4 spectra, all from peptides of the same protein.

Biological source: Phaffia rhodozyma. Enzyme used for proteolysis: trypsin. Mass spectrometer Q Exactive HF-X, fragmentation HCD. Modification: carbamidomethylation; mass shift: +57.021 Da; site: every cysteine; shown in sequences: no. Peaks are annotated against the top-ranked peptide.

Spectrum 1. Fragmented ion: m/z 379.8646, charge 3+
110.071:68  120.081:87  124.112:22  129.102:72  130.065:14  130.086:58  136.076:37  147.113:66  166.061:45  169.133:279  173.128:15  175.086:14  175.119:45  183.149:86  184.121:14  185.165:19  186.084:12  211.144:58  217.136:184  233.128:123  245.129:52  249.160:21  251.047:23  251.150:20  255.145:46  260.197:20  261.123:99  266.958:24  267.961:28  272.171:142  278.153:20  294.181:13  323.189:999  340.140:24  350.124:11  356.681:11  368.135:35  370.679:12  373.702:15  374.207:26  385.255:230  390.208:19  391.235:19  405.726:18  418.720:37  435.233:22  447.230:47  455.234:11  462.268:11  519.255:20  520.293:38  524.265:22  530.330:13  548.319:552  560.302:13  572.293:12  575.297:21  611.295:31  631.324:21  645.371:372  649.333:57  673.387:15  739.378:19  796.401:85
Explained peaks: y1 (147.113), y2 (278.153), y3 (520.293), y4 (649.333), y5 (796.401), y6^2 (447.230), b2 (245.129), y1-H2O (129.102), y1-NH3 (130.086), y2-NH3 (261.123), y4-H2O (631.324), a2 (217.136), imm F (120.081)
Rank 1: LMPFEK(+114.04)MK [high]

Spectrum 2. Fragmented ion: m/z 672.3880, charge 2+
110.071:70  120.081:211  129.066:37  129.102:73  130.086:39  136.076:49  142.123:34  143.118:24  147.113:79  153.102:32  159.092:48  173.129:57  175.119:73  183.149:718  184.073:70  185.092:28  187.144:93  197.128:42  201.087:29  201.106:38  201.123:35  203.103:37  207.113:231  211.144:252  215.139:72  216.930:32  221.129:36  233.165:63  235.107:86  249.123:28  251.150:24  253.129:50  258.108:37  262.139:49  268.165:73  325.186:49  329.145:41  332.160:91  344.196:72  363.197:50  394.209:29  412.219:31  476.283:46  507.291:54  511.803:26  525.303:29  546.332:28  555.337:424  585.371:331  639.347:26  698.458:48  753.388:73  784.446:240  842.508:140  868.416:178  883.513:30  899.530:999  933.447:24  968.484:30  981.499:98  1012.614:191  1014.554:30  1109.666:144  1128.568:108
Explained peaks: y1 (175.119), y5 (585.371), y6 (698.458), y8 (842.508), y9 (899.530), y10 (1012.614), y11 (1109.666), y11^2 (555.337), b2 (235.107), b3 (332.160), y11-H2O^2 (546.332), a2 (207.113), SI-CO internal (173.129), PI-CO internal (183.149), SI internal (201.123), PI internal (211.144), PIG internal (268.165), PIGG internal (325.186), PIGGS internal (412.219), PIGGSI internal (525.303), imm F (120.081)
Rank 1: SFPIGGSIPLSLR [high]

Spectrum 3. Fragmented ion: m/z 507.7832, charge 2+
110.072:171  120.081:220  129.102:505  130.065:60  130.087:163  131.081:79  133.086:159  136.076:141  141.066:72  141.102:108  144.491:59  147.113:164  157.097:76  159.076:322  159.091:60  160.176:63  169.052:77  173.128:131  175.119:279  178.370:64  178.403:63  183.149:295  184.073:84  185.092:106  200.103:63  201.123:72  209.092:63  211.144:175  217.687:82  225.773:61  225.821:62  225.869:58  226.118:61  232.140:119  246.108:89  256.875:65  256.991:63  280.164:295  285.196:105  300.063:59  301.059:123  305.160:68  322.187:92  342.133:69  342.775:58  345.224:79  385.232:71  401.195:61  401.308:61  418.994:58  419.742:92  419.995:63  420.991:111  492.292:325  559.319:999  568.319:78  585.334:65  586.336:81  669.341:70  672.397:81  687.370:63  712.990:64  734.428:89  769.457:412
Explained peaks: y1 (175.119), y5 (559.319), y5^2 (280.164), y6 (672.397), y7 (769.457), y7^2 (385.232), b2 (159.076), b3 (246.108), y8-H2O^2 (419.742), b2-H2O (141.066), a2 (131.081)
Rank 1: TGSPLPSLSR [high]

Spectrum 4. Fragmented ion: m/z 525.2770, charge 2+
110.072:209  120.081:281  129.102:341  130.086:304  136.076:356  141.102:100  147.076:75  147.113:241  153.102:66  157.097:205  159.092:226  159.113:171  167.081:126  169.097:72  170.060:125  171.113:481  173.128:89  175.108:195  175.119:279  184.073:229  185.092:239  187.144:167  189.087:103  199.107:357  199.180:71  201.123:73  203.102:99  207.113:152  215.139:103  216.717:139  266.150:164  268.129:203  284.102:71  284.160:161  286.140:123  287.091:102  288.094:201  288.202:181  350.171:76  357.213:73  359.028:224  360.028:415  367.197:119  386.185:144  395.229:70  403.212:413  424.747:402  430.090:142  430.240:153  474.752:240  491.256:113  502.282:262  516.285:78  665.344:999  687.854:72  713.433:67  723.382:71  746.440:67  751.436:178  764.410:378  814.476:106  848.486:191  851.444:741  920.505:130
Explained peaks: y1 (175.119), y3 (403.212), y4 (502.282), y5 (665.344), y6 (764.410), y7 (851.444), y8^2 (474.752), b2 (199.107), b3 (286.140), y3-NH3 (386.185), b3-H2O (268.129), b4-H2O (367.197), a2 (171.113), PSV-H2O internal (266.150), PSV internal (284.160), SVY internal (350.171), imm Y (136.076)
Rank 1: TPSVYVPMR [high]

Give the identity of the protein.
Thioredoxin binding protein TBP-2/VDUP1 (A0A0F7SEU7).

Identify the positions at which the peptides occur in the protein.
TPSVYVPMR (186-194), SFPIGGSIPLSLR (348-360), LMPFEKMK (361-368), TGSPLPSLSR (618-627).

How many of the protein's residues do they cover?
40 out of 630 residues (6%).